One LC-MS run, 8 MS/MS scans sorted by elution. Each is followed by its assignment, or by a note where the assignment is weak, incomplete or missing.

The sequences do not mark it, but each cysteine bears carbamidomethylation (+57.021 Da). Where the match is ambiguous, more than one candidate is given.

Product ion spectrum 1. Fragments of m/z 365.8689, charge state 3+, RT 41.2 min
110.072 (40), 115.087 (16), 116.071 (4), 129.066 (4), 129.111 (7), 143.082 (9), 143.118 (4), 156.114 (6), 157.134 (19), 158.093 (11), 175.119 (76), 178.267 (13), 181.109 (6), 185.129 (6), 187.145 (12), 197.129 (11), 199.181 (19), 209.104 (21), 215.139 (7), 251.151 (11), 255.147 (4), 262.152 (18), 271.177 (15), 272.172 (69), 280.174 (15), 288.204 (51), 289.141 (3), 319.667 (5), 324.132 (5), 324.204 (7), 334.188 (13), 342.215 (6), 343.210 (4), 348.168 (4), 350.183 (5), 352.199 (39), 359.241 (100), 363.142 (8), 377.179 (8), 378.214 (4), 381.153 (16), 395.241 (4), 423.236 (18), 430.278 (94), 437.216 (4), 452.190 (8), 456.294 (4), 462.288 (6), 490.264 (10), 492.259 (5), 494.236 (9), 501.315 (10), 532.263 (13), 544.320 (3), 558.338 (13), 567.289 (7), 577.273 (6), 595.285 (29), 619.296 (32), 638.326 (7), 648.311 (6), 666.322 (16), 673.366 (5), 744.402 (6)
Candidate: HLTAENLAAR
Reliability: good, 95%
Modified residues: none | Explained intensity: 35% | Order not shown by the fragments: H1-L2, L7-A9
Fragment matches:
430.278,y4
175.119,y1
110.072,H immonium
352.199,b3
423.236,b4
666.322,b6
334.188,b3-H2O
251.151,b2
158.093,y1-NH3
324.204,a3
638.326,a6
744.402,y7
648.311,b6-H2O
673.366,y6
395.241,a4
544.320,y5

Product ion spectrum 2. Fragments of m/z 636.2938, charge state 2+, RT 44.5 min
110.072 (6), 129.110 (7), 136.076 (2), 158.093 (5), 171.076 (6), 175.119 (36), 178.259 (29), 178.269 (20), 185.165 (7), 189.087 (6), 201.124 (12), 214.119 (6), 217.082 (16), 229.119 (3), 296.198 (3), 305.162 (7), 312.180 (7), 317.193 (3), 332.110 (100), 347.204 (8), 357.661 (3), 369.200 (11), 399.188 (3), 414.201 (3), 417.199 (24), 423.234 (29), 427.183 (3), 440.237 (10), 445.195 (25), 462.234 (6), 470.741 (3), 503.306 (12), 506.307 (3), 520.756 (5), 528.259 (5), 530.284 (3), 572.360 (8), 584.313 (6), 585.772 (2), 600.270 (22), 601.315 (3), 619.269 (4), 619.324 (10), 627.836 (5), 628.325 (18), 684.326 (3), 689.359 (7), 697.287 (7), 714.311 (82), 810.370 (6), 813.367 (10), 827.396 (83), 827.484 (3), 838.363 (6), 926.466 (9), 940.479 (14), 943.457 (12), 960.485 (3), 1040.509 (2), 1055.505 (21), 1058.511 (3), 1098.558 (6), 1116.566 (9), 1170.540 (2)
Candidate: TDDIINCAGHR
Reliability: firm, 99%
Modified residues: only the fixed ones | Explained intensity: 65% | Order not shown by the fragments: none
Fragment matches:
332.110,b3
827.396,y7
714.311,y6
175.119,y1
445.195,b4
417.199,a4
600.270,y5
1055.505,y9
217.082,b2
940.479,y8
201.124,internal DI-CO
369.200,y3
440.237,y4
697.287,y6-NH3
312.180,y2
810.370,y7-NH3
462.234,y8-NH3++
110.072,H immonium
189.087,a2
158.093,y1-NH3
528.259,y9++
414.201,y7++
470.741,y8++
229.119,internal DI
427.183,b4-H2O
357.661,y6++
1170.540,y10
585.772,y10++

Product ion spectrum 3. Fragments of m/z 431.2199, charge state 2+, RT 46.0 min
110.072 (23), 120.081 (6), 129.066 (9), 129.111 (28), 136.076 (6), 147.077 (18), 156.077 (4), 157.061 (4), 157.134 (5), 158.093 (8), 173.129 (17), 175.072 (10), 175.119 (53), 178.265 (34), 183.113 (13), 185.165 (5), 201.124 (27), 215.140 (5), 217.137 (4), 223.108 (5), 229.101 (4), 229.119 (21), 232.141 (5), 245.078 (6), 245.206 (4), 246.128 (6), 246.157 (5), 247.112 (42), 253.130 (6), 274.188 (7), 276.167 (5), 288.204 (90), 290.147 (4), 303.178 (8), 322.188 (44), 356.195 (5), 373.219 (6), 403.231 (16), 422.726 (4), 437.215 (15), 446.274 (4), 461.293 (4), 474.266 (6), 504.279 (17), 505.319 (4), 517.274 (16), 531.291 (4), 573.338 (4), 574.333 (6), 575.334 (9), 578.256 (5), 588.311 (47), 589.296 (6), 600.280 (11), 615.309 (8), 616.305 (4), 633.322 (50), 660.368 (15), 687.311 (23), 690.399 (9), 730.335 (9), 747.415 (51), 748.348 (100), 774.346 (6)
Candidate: IDETDIR
Reliability: tentative, 50%
Other candidates: IDETDLR (tentative, 50%)
Fragment matches for the first candidate:
748.348,y6
288.204,y2
175.119,y1
633.322,y5
201.124,a2
229.119,b2
504.279,y4
403.231,y3
730.335,y6-H2O
615.309,y5-H2O
158.093,y1-NH3
245.078,internal DE
Probable co-eluting peptide: SSSYDFR, charge 2, m/z 431.19; its peaks: b2 175.072, y2 322.188, y3 437.215, y4 600.280, y5 687.311, y6 774.346

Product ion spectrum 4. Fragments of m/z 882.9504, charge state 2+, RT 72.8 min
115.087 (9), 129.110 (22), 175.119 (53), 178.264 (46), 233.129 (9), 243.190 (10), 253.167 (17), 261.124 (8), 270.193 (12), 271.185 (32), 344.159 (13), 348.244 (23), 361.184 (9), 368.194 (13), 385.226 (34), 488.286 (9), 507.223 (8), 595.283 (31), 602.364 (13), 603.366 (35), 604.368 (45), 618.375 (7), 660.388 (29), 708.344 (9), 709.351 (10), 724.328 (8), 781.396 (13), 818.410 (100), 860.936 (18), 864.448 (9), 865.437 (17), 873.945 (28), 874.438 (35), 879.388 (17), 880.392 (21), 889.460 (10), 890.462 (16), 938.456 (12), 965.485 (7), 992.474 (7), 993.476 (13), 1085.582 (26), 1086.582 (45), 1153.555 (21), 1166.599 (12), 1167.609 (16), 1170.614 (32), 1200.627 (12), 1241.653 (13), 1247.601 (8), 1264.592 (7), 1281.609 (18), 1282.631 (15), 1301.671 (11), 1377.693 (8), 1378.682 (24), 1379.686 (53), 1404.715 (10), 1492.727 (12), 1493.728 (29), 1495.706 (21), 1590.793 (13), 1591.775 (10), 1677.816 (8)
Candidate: LRDVQSQTLEAYGER
Reliability: firm, 99%
Modified residues: none | Explained intensity: 30% | Order not shown by the fragments: L1-R2, D3-V4, S6-Q7, T8-L9, G13-E14
Fragment matches:
175.119,y1
874.438,prec-NH3++
1170.614,b10
595.283,y5
873.945,prec-H2O++
1495.706,y13
1153.555,y10
1281.609,y11
253.167,b2-NH3
344.159,y3-NH3
368.194,b3-NH3
1590.793,b14
1241.653,b11
938.456,y8
270.193,b2
1404.715,b12
361.184,y3
724.328,y6
507.223,y4-NH3
1264.592,y11-NH3

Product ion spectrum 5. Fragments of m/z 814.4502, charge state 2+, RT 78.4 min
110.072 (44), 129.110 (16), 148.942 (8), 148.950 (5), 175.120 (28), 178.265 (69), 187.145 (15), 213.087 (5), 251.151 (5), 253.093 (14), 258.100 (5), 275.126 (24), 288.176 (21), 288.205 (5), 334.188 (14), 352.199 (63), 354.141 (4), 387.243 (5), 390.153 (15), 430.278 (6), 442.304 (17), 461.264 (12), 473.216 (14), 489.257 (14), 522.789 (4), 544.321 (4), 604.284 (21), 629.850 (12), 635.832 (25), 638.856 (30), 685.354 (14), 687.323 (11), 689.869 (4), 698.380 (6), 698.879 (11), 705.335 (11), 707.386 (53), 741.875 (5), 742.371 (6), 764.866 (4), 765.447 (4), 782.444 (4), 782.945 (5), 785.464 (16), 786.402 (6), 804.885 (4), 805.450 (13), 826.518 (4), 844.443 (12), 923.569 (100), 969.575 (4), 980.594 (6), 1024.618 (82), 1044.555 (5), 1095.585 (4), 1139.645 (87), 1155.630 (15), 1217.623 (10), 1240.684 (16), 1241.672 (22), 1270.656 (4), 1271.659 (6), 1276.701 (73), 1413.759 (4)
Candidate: TIHHDTPPTLNLIR
Reliability: firm, 99%
Modified residues: none | Explained intensity: 67% | Order not shown by the fragments: T1-I2, P8-L12
Fragment matches:
923.569,y8
1139.645,y10
1024.618,y9
1276.701,y11
352.199,b3
707.386,y12++
110.072,H immonium
638.856,y11++
175.120,y1
275.126,internal HH
604.284,b5
390.153,internal HHD
187.145,a2
334.188,b3-H2O
489.257,b4
253.093,internal HD
805.450,prec-H2O++
629.850,y11-H2O++
461.264,a4
698.879,y12-NH3++
687.323,b6-H2O
705.335,b6
698.380,y12-H2O++
251.151,internal IH
288.205,y2
1413.759,y12
354.141,internal HDT
826.518,y7

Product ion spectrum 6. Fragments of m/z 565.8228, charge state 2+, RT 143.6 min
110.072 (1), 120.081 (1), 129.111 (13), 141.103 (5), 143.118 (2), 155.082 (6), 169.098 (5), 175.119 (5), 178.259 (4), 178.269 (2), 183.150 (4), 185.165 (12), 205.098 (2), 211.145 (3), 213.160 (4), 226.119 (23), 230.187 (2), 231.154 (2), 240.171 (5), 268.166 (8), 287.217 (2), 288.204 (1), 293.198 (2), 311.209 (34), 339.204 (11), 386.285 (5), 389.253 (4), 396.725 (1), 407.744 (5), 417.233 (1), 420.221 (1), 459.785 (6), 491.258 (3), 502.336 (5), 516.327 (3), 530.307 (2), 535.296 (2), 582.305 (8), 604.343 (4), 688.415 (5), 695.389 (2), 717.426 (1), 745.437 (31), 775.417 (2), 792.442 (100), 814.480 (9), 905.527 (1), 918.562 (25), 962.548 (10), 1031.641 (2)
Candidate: APGIPLPFYR
Reliability: firm, 99%
Modified residues: none | Explained intensity: 58% | Order not shown by the fragments: P7-Y9
Fragment matches:
792.442,y6
311.209,a4
226.119,b3
339.204,b4
962.548,y8
582.305,y4
268.166,internal PGI
155.082,internal PG
169.098,b2
175.119,y1
141.103,a2
183.150,internal IP-CO
211.145,internal IP
530.307,y9++
695.389,y5
775.417,y6-NH3
396.725,y6++
905.527,y7
120.081,F immonium

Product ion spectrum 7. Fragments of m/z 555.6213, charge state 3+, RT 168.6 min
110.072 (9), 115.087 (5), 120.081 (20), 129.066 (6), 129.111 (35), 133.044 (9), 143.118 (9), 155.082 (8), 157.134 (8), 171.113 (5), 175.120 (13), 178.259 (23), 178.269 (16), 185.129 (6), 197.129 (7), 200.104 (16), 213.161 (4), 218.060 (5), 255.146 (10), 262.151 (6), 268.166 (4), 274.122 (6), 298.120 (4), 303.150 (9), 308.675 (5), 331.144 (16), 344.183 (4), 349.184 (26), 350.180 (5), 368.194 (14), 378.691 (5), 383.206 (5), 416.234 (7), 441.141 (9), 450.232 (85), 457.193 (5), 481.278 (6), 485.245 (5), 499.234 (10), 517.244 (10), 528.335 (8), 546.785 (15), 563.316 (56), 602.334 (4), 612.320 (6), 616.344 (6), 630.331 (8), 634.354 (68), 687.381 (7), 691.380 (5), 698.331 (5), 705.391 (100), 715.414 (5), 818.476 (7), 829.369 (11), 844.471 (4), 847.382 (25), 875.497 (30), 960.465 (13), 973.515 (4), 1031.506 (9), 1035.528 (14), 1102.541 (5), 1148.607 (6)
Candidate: AGAMSVLCGIAALTSSR
Reliability: firm, 99%
Modified residues: only the fixed ones | Explained intensity: 71% | Order not shown by the fragments: A1-G2, S5-V6
Fragment matches:
705.391,y7
450.232,y4
634.354,y6
563.316,y5
875.497,y9
349.184,y3
847.382,b9
200.104,b3
331.144,b4
1035.528,y10
175.120,y1
960.465,b10
829.369,b9-H2O
499.234,b6-H2O
517.244,b6
303.150,a4
1031.506,b11
143.118,internal GI-CO
133.044,C(cam) immonium
630.331,b7
157.134,internal IA-CO
687.381,y7-H2O
818.476,y8
612.320,b7-H2O
129.066,b2
185.129,internal IA
616.344,y6-H2O
262.151,y2
274.122,internal LC
1148.607,y11
1102.541,b12
171.113,internal GI
308.675,y6-H2O++
218.060,internal CG
602.334,a7
213.161,internal VL

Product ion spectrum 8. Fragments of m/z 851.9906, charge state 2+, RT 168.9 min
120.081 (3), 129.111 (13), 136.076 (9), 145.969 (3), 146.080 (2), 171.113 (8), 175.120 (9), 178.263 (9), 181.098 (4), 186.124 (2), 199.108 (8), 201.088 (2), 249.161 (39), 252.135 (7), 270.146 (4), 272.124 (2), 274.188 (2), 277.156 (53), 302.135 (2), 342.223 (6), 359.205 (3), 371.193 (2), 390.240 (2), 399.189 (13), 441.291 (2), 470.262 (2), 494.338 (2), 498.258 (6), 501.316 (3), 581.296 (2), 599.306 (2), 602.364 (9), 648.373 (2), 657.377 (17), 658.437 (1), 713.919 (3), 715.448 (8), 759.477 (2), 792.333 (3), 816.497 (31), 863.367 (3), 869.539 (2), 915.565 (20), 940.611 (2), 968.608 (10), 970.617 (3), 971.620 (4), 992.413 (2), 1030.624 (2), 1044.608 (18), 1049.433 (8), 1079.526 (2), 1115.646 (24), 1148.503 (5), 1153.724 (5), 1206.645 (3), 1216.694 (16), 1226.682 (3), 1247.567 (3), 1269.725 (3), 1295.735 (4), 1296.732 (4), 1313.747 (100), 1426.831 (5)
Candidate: YLIPTAEVTLTNLVR
Reliability: firm, 99%
Modified residues: none | Explained intensity: 79% | Order not shown by the fragments: Y1-L2, N12-L13
Fragment matches:
1313.747,y12
277.156,b2
249.161,a2
816.497,y7
1115.646,y10
915.565,y8
1044.608,y9
657.377,y12++
1216.694,y11
399.189,internal PTAE
602.364,y5
136.076,Y immonium
175.120,y1
715.448,y6
199.108,internal PT
171.113,internal PT-CO
252.135,internal PTA-H2O
498.258,internal PTAEV
1426.831,y13
181.098,internal PT-H2O
270.146,internal PTA
1296.732,y12-NH3
1295.735,y12-H2O
713.919,y13++
501.316,y4
274.188,y2
390.240,b3
201.088,internal AE
599.306,internal PTAEVT
648.373,y12-H2O++
302.135,internal TAE

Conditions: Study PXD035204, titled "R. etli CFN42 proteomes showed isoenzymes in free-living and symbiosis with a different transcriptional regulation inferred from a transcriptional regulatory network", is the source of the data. The sample is from Rhizobium etli CFN 42. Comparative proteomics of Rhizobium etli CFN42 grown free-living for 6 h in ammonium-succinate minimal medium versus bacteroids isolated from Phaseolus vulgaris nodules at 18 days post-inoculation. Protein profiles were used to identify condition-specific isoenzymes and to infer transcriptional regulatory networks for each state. Experimental condition: strain: CFN42; material: free-living cells; setting: free-living culture; time: 6 h growth; medium: minimal medium with ammonium chloride and succinate. enzyme=trypsin. Acquired on LTQ with HCD.